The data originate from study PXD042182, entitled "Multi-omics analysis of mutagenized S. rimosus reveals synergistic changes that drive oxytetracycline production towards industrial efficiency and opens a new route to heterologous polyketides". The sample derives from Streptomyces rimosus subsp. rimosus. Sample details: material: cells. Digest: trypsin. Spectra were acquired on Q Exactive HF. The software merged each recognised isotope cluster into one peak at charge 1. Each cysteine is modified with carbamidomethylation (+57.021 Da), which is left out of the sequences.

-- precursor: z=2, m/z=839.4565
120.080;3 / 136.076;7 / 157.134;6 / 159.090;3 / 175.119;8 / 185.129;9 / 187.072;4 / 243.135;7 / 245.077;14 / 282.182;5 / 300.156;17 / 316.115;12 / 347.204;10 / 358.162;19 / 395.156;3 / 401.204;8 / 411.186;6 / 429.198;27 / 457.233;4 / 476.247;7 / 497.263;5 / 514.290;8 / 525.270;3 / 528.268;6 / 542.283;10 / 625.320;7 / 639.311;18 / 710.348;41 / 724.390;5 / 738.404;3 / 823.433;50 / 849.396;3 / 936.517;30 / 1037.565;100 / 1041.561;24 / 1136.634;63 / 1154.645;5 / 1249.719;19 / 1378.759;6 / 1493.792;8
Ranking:
#1 LADELVTLLAYEATR (high, 99%)
Formula: C75H124N18O25 | Mass error: -0.0 ppm | Backbone bonds with an ion: 12 of 14 | From protein: Uracil phosphoribosyltransferase (upp, A0ABY3Z1E2) | Position in protein: 81-95 | Neutral mass: 1676.898 Da
Assigned peaks: y(1) 175.119; y(3) 347.204; y(4) 476.247; y(5) 639.311; y(6) 710.348; y(7) 823.433; y(8) 936.517; y(9) 1037.565; y(10) 1136.634; y(11) 1249.719; y(12) 1378.759; y(13) 1493.792; b(2) 185.129; b(3) 300.156; b(4) 429.198; b(5) 542.283; b(4)-H2O 411.186; b(7)-H2O 724.390; a(2) 157.134; a(4) 401.204; a(5) 514.290; internal AD 187.072; internal EL 243.135; internal DE 245.077; internal ADE 316.115; internal DEL 358.162; internal DELV 457.233; immonium Y 136.076